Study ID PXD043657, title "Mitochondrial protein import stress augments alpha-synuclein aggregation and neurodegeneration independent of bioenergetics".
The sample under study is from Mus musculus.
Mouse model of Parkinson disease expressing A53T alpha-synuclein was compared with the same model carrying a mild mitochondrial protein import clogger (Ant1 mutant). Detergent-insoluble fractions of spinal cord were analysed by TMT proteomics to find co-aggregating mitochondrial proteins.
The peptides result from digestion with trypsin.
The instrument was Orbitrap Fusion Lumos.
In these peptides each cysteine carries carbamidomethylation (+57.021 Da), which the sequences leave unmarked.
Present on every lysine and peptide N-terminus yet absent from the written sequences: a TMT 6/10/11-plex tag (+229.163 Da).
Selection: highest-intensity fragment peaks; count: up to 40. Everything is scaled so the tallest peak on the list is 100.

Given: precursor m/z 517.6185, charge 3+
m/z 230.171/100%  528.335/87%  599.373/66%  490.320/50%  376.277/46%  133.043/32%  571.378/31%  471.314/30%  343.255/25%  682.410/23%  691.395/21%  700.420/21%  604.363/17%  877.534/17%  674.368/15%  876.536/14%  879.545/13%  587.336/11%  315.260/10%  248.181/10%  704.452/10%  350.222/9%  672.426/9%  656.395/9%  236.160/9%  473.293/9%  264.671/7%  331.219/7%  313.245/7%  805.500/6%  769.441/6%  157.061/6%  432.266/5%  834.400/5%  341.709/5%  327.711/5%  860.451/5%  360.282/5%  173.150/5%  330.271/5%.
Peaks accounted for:
230.171	tag ion
528.335	b(3)
599.373	b(4)
490.320	y(2)
376.277	y(1)
133.043	C(cam) immonium
571.378	a(4)
471.314	b(2)
343.255	b(1)
682.410	b(5)-H2O
691.395	y(4)
700.420	b(5)
604.363	y(3)
674.368	y(4)-NH3
587.336	y(3)-NH3
315.260	a(1)
672.426	a(5)
473.293	y(2)-NH3
834.400	y(5)-NH3
860.451	b(6)
Best candidate: LQGATCSNNK
Probability correct: 99%
Alternative assignments: nothing close
Theoretical neutral mass: 1549.8288 Da
Intensity explained: 79%
Bonds covered: 9 of 9
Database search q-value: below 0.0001
Protein match: Cytoplasmic dynein 1 heavy chain 1 (Dync1h1, Q9JHU4)
Position in protein: 4563-4572
Organism: Mus musculus